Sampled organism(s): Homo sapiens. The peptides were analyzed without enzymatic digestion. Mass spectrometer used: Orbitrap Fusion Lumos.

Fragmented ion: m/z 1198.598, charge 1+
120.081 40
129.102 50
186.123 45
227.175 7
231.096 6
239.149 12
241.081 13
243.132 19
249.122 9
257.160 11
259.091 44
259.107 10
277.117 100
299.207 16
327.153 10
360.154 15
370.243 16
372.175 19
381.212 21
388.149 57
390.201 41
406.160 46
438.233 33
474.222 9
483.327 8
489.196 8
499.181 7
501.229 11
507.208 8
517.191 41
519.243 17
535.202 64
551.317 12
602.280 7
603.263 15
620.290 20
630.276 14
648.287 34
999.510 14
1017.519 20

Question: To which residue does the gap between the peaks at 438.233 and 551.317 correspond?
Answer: It works out to 113.084, which fits leucine or isoleucine (L/I) (residue mass 113.084).

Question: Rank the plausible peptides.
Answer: EEFELLGKAY, 99%

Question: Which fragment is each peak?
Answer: 120.08 -> imm. F; 231.10 -> a2+; 257.16 -> internal GKA; 259.09 -> b2+; 299.21 -> internal LGK; 370.24 -> internal LGKA; 381.21 -> y3+; 390.20 -> internal FEL; 406.16 -> b3+; 438.23 -> y4+; 507.21 -> a4+; 519.24 -> internal EFEL; 535.20 -> b4+; 551.32 -> y5+; 620.29 -> a5+; 630.28 -> b5-H2O+; 648.29 -> b5+; 999.51 -> b9-H2O+; 1017.52 -> b9+

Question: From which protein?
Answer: Eukaryotic translation initiation factor 3 subunit C-like protein (EIF3CL, B5ME19), residues 81 to 90; it is shared, with other genes numbering 1.